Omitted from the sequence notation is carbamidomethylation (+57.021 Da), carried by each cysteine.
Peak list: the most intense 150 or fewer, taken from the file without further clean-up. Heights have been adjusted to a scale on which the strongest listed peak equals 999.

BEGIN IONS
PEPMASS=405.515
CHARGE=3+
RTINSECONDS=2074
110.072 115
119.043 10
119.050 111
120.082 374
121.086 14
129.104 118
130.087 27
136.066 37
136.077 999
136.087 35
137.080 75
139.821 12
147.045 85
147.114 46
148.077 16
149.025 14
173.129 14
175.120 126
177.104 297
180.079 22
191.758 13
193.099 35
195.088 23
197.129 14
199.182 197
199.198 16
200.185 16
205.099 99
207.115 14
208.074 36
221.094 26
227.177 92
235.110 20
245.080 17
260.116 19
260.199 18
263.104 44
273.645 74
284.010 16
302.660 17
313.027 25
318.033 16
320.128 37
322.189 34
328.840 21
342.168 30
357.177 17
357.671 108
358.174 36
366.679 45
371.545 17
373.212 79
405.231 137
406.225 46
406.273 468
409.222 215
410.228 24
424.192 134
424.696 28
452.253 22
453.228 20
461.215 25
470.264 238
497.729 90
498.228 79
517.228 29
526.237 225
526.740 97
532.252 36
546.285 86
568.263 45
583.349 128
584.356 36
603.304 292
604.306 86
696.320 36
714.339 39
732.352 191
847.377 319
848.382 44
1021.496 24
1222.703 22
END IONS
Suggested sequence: YGFN(deam)EGHSFR
Chance of being right: 99%
Also possible: n/a
Chemical formula: C55H71N15O17 | Monoisotopic mass: 1213.5152 Da | Intensity explained: 65% | Backbone bonds with an ion: 9 of 9 | Species: Homo sapiens | Order taken from the database: none
Fragment matches:
H immonium 110.072
F immonium 120.082
F immonium M+1 121.086
Y immonium 136.077
Y immonium M+1 137.080
y1+ 175.120
int. GF-CO 177.104
a2+ 193.099
int. GH 195.088
int. GF 205.099
int. SF-CO 207.115
b2+ 221.094
int. SF 235.110
int. N(deam)E 245.080
int. FN(deam) 263.104
y4++ 273.645
int. GFN(deam) 320.128
y2+ 322.189
y6-H2O++ 357.671
y6-H2O++ M+1 358.174
y6++ 366.679
y3+ 409.222
y3+ M+1 410.228
y7++ 424.192
y7++ M+1 424.696
y8++ 497.729
y8++ M+1 498.228
y9-H2O++ 517.228
y9++ 526.237
y9++ M+1 526.740
y4+ 546.285
y5+ 603.304
y5+ M+1 604.306
y6-H2O+ 714.339
y6+ 732.352
y7+ 847.377
y7+ M+1 848.382

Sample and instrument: The sample material stems from Homo sapiens. Peptides were generated by digestion with trypsin. These are HCD spectra.